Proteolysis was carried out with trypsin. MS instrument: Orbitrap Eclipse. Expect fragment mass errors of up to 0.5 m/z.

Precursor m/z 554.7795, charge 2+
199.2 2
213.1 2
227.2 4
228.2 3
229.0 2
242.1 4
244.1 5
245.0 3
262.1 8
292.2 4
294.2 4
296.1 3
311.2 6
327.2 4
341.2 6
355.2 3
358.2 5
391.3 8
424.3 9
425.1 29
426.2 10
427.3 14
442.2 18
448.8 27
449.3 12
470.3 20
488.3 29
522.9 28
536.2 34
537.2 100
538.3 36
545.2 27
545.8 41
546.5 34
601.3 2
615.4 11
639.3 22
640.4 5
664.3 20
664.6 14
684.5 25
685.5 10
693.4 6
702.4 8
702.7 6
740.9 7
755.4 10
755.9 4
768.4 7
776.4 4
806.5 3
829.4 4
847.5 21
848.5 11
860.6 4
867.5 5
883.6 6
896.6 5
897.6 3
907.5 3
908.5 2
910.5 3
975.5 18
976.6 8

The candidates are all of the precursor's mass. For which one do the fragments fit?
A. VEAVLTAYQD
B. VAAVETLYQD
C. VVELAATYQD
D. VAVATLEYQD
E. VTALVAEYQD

(B)

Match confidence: 0.99
Interpreted peaks: b3 at 242.1; y2-H2O at 244.1; y2 at 262.1; b4 at 341.2; y3 at 425.1; y3 isotope at 426.2; a5 at 442.2; b5 at 470.3; y4 at 538.3; precursor-H2O++ at 545.8; y5 at 639.3; y5 isotope at 640.4; b7 at 684.5; b7 isotope at 685.5; y6 at 768.4; b8-H2O at 829.4; b8 at 847.5; b8 isotope at 848.5; y7 at 867.5; b9 at 975.5; b9 isotope at 976.6